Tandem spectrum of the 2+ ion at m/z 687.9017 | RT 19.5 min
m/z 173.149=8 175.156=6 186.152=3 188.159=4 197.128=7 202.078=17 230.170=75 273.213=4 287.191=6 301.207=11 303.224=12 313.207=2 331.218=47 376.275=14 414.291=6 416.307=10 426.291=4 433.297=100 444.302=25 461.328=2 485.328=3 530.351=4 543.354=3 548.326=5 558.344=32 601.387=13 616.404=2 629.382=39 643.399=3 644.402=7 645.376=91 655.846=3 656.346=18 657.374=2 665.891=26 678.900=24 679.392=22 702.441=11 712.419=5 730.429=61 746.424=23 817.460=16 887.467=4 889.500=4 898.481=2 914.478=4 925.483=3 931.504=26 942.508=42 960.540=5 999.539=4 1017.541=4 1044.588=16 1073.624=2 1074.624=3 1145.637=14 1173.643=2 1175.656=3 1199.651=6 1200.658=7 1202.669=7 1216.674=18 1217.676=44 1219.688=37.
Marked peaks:
- y1 +K[+229.1629], 376.275
- y2 +G, 433.297
- y3 +D, 548.326
- y4 +P, 645.376
- y5 +T, 746.424
- y6 +A, 817.460
- y7 +N, 931.504
- y8 +I, 1044.588
- b1 +[+229.1629]-T, 331.218
- b2 +I, 444.302
- b3 +N, 558.344
- b4 +A, 629.382
- b5 +T, 730.429
- b7 +PD, 942.508
- b8 +G, 999.539
- y7-NH3, 914.478
- b2-H2O, 426.291
- b5-H2O, 712.419
- b7-NH3, 925.483
- a1, 303.224
- a2, 416.307
- a3, 530.351
- a4, 601.387
- precursor-H2O^2, 678.900
- precursor-NH3^2, 679.392
- whole tag, 230.170
First choice: [+229.1629]-TINATPDGK[+229.1629] (firm, 99%)
Modified residues: a TMT 6/10/11-plex tag on the N-terminus and a TMT 6/10/11-plex tag on K9
Bond coverage: 8 of 8
Precursor neutral mass: 1373.789 Da
Cleavage: one end was not made by the enzyme

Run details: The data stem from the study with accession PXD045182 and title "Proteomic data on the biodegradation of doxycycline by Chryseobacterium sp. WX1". Species sampled: Chryseobacterium sp. P567. Conditions of this sample: strain: WX1; material: cells; time: 24 h; medium: doxycycline degradation medium. Digested with trypsin. The instrument in this experiment was Orbitrap Exploris 480; ions were fragmented by HCD.